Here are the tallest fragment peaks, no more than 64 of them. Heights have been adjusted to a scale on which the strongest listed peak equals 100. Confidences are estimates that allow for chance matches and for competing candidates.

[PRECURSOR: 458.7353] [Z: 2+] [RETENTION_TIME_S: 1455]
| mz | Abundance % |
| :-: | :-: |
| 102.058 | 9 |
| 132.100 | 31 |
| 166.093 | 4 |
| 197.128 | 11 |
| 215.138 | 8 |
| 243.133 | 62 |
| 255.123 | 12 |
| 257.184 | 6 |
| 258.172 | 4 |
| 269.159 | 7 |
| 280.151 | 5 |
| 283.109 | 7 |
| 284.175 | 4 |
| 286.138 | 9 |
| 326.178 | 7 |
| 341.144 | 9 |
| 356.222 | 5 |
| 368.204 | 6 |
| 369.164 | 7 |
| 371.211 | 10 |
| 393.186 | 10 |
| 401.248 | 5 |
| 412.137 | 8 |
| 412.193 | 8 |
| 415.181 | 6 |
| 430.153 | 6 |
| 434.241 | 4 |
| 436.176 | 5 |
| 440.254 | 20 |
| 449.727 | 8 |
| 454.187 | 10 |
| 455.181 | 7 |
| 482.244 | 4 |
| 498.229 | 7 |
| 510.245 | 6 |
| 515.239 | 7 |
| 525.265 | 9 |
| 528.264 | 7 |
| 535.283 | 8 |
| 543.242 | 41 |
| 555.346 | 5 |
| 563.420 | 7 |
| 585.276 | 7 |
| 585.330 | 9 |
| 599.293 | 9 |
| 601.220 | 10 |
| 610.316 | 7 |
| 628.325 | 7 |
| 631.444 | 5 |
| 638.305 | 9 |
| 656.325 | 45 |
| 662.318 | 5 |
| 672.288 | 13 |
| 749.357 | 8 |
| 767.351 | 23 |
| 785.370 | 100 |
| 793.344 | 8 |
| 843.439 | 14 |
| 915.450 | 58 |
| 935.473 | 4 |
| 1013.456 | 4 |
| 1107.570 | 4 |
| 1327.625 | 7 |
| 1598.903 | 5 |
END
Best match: IEIGDGAEL - probable, 95%
Mods: none | Molecular formula: C39H65N9O16 | Monoisotopic mass: 915.4549 Da | Matched intensity: 48% | Bond coverage: 6 of 8 | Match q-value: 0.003 | Protein: Twinfilin-2 (TWF2, Q6IBS0) | Organism: Homo sapiens | Neutral mass: 915.456 Da
Explained peaks: 132.100 is y1, 243.133 is b2, 356.222 is b3, 528.264 is b5, 585.276 is b6, 656.325 is b7, 785.370 is b8, 543.242 is y6-H2O, 510.245 is b5-H2O, 638.305 is b7-H2O, 767.351 is b8-H2O, 215.138 is a2, 628.325 is a7, 449.727 is parent-H2O++, 286.138 is int. IGD, 415.181 is int. EIGD

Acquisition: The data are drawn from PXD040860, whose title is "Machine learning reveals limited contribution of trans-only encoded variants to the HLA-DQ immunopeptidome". This sample is of Homo sapiens origin. Experimental condition: run type: fraction series; strain: IHW09075; material: HLA-homozygous B lymphoblastoid cells; medium: RPMI with 15% fetal bovine serum and sodium pyruvate; extract: HLA-DQ-bound peptides (SPVL3 antibody affinity eluate); fraction: RP-HPLC fraction 21. The peptides were measured without protease digestion. Spectra were acquired on TripleTOF 5600.